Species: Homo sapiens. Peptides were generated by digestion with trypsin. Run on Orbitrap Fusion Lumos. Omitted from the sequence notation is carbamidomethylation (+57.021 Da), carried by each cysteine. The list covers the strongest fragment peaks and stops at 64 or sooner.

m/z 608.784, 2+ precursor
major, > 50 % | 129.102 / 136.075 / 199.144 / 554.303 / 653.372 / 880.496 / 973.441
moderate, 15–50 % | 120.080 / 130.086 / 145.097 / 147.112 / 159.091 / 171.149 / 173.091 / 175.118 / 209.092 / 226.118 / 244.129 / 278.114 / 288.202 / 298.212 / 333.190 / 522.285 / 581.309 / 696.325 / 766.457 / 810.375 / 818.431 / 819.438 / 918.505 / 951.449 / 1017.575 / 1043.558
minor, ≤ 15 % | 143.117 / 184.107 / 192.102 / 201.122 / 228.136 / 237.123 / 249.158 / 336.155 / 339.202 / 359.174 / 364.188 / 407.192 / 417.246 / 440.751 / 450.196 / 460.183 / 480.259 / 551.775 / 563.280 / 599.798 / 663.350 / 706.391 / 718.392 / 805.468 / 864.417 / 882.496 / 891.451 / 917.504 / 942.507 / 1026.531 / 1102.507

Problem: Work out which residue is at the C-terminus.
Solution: Lysine [K].

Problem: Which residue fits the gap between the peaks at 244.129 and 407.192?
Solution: The peaks are 163.063 apart, matching tyrosine (Y) with residue mass 163.063.

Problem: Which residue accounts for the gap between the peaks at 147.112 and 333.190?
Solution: Measured gap 186.078 versus residue mass 186.079: a match to tryptophan (W).

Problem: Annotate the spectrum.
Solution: 120.080: imm F, 129.102: y1-H2O, 130.086: y1-NH3, 136.075: imm Y, 147.112: y1, 159.091: imm W, 226.118: b2-H2O, 244.129: b2, 333.190: y2, 407.192: b3, 480.259: y3, 581.309: y4, 696.325: y5, 810.375: y6, 973.441: y7

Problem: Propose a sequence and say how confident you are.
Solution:
  DKYNDTFWK [confident, 99%]

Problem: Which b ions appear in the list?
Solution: b2 and b3.